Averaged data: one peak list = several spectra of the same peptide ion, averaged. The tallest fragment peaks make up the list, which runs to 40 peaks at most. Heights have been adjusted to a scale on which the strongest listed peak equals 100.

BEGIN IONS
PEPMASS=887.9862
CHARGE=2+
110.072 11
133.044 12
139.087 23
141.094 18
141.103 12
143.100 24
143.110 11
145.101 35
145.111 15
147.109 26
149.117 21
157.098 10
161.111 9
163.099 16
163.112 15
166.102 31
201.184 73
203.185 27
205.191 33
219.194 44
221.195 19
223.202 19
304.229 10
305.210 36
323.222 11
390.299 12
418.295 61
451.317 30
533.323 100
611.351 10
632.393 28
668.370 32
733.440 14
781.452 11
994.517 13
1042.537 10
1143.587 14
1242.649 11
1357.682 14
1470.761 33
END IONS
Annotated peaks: 133.04 immonium C(cam), 305.21 intact tag, 390.30 a1, 418.30 b1, 451.32 y1, 533.32 b2, 611.35 y2, 632.39 b3, 668.37 y3, 733.44 b4, 781.45 y4, 994.52 b6, 1042.54 y6, 1143.59 y7, 1242.65 y8, 1357.68 y9
Interpretation: [+304.2054]-IDVTTC[+57.0215]IGC[+57.0215]K[+304.2054]
Posterior probability: 99%
Other candidates: none close
Modifications: an iTRAQ 8-plex tag on the N-terminus, carbamidomethylation on C6, carbamidomethylation on C9 and an iTRAQ 8-plex tag on K10
Elemental formula: C61[13C]14H131N19[15N]2O23S2
Monoisotopic mass: 1773.9579 Da
Intensity explained: 43%
Cleavages seen: 8 of 9
Taxon: Escherichia coli

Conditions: Origin (species): Escherichia coli. Fragmentation technique: HCD.